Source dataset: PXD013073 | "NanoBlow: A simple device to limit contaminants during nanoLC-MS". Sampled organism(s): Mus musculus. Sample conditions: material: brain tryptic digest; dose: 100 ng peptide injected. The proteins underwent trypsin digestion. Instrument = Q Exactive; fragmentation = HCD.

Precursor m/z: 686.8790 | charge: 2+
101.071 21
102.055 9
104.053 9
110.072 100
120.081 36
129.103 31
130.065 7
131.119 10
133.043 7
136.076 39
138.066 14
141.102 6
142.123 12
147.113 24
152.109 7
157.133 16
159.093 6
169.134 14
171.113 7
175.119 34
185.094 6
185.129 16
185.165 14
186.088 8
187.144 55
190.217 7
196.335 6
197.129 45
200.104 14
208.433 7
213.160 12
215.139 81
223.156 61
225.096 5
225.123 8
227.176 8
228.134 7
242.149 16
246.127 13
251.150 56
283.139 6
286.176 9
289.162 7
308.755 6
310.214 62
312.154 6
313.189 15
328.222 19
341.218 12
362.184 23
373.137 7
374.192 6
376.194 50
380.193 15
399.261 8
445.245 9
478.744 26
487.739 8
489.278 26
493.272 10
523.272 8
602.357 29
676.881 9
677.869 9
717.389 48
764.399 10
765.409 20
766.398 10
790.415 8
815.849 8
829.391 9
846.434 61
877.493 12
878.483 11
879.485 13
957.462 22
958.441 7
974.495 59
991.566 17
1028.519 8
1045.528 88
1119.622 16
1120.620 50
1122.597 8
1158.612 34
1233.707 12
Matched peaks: 175.12 (y1 +R); 289.16 (y2 +N); 376.19 (y3 +S); 489.28 (y4 +I); 602.36 (y5 +L); 717.39 (y6 +D); 846.43 (y7 +E); 974.50 (y8 +Q); 1045.53 (y9 +A); 523.27 (y9²⁺); 1158.61 (y10 +L); 215.14 (b2 +LT); 328.22 (b3 +L); 399.26 (b4 +A); 957.46 (y8-NH3); 478.74 (y8-H2O²⁺); 197.13 (b2-H2O); 310.21 (b3-H2O); 187.14 (a2); 677.87 (precursor-H2O²⁺); 157.13 (int(LA-CO)); 185.13 (int(LA)); 200.10 (int(AQ)); 227.18 (int(LI)); 286.18 (int(TLA)); 313.19 (int(LAQ)); 373.14 (int(QED)); 101.07 (immonium Q); 102.06 (immonium E)
Peptide candidates:
  LTLAQEDLISNR (confidence 0.99)
Modifications: none; Formula: C58H101N17O21; Calculated monoisotopic mass: 1371.7358 Da; Precursor mass error: +5.6 ppm; Explained intensity: 50%; Source protein: Early endosome antigen 1 (Eea1, Q8BL66); Protein positions: 1056-1067; Neutral mass: 1371.743 Da; Order taken from the database: L1-T2